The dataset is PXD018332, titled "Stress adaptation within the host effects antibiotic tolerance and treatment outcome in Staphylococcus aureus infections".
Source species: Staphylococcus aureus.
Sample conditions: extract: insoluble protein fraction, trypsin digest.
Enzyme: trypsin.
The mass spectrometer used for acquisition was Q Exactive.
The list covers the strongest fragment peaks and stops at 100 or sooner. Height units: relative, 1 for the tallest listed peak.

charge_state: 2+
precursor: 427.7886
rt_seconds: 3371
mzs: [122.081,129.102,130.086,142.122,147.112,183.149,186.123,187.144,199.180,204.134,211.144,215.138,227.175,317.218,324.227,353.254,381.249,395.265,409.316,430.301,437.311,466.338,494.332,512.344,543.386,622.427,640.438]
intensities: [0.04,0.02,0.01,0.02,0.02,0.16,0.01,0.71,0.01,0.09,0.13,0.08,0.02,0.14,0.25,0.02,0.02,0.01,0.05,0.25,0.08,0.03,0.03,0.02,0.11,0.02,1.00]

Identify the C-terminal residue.
K = lysine.

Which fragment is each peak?
147.112 y1; 204.134 y2; 317.218 y3; 430.301 y4; 543.386 y5; 640.438 y6; 215.138 b2; 129.102 y1-H2O; 130.086 y1-NH3; 186.123 y2-H2O; 187.144 a2; 183.149 int(LP-CO); 199.180 int(IL-CO); 211.144 int(LP); 227.175 int(IL); 324.227 int(LPI); 437.311 int(LPIL); 494.332 int(PILLG)

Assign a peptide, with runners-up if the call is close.
TLPILLGK
Conf.: 0.99

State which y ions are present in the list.
y1, y2, y3, y4, y5 and y6.

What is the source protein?
1,4-dihydroxy-2-naphthoate octaprenyltransferase (menA, A0A641AA84), residues 216 to 223 (other genes whose proteins hold it: 1).